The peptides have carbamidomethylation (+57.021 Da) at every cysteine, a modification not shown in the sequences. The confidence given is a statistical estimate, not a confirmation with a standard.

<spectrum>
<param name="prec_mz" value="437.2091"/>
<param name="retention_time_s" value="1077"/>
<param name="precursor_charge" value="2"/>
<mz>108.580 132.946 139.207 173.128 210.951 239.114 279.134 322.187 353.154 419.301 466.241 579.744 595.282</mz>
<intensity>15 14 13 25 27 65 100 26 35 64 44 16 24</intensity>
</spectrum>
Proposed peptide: THNLEPY
Match confidence: 0.98
Mods: none; Calculated monoisotopic mass: 872.4028 Da; Error: +0.9 ppm; Explained intensity: 57%; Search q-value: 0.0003; From protein: Keratin, type II cytoskeletal 1 (KRT1, P04264); Protein positions: 224-230; Species: Homo sapiens; Measured neutral mass: 872.404 Da; Termini: one end was not made by the enzyme; Order taken from the database: T1-H2, P6-Y7
Fragment matches: 279.134 y2 | 239.114 b2 | 466.241 b4 | 353.154 b3 | 595.282 b5

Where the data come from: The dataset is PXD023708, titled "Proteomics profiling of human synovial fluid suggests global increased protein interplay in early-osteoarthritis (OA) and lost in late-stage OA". In terms of species, the sample is from Homo sapiens. Conditions of this sample: material: synovial fluid. Peptides were generated by digestion with trypsin. Data were collected with HCD fragmentation on Q Exactive HF-X.